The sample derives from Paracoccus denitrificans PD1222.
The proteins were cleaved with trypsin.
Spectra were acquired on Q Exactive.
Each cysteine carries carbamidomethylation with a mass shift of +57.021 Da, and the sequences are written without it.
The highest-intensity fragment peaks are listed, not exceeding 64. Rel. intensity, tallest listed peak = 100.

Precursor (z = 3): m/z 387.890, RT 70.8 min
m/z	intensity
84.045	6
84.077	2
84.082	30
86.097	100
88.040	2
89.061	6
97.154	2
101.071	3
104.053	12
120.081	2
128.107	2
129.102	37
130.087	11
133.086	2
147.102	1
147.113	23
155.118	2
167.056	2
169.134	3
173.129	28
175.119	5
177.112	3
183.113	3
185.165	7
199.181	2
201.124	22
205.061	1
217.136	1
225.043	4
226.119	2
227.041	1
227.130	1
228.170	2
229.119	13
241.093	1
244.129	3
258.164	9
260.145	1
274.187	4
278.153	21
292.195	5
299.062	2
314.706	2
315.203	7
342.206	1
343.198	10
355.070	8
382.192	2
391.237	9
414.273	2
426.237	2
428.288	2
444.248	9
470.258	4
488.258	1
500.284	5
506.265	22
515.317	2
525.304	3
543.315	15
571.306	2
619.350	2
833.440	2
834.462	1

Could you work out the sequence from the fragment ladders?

Precursor m/z = 387.890, charge = 3+, neutral mass = 1160.648 Da.

We read the y series from the C-terminus, starting from water plus a proton (19.018):
y1 147.113: +128.095 = K
y2 278.153: +131.040 = M
y3 391.237: +113.084 = L/I
y4 506.265: +115.028 = D
y5 619.350: +113.085 = L/I
y7 833.440: +214.090 = a mass that would fit D + V
MH+ minus the last y ion: 328.22 = an open gap

b ladder from the N-terminus, baseline proton = 1.007:
b2 201.124: +200.117 = a mass that would fit L/I + S, or T + V
b4 444.248: +243.124 = a mass that would fit D + K, or R + S
b5 543.315: +99.067 = V

From b 201.124, y 833.440 and the neutral mass: 128.10 = K
From b 444.248, y 833.440 and the neutral mass: 115.03 = D

Together the steps give [200.117 Da]KDVLDLMK, with each open stretch written as its mass. L is written for L/I.

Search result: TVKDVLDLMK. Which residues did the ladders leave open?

Gap 200.117 -> TV (200.116)
Calculated mass 1160.647 Da; observed 1160.648 Da.

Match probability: 99%
Labelled peaks:
ion	m/z
immonium K-NH3	84.082
immonium L/I	86.097
immonium D	88.040
immonium M	104.053
y1-H2O+	129.102
y1-NH3+	130.087
y1+	147.113
a2+	173.129
b2-H2O+	183.113
b2+	201.124
int VK	228.170
int LD	229.119
int KD	244.129
y2-H2O+	260.145
y2+	278.153
int LDL	342.206
int VKD	343.198
y3+	391.237
b4-H2O+	426.237
b4+	444.248
y4-H2O+	488.258
y4+	506.265
a5+	515.317
b5-H2O+	525.304
b5+	543.315
y5+	619.350
y7+	833.440